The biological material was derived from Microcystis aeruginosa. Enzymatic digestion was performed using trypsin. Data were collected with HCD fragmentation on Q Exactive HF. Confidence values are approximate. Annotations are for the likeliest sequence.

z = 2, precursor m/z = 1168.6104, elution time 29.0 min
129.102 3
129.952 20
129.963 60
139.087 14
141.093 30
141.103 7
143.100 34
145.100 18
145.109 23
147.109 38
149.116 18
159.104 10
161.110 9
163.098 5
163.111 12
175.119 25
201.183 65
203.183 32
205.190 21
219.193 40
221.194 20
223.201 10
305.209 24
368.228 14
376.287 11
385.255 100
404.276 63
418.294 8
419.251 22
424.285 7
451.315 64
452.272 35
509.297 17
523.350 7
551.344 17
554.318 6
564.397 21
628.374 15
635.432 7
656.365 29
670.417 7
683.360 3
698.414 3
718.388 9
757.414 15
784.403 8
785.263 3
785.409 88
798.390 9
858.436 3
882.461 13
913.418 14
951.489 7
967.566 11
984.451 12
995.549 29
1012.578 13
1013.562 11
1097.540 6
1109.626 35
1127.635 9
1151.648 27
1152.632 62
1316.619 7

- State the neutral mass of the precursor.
  The m/z less the proton mass (1.00728), all multiplied by 2, is 2335.206 Da.

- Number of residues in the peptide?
  A total of 16 residues.

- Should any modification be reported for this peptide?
  The answer is yes: an iTRAQ 8-plex tag on the N-terminus, carbamidomethylation on C4 and an iTRAQ 8-plex tag on K16.

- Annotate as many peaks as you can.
  451.315 = y1 +K(itraq8), 564.397 = y2 +I, 635.432 = y3 +A, 404.276 = b1 +(itraq8)-V, 551.344 = b2 +F, 698.414 = b3 +F, 858.436 = b4 +C(cam), 1316.619 = b9, 376.287 = a1, 523.350 = a2, 670.417 = a3, 305.209 = whole tag

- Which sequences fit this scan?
  (itraq8)-VFFC(cam)NSGAEANEAAIK(itraq8), probability 99%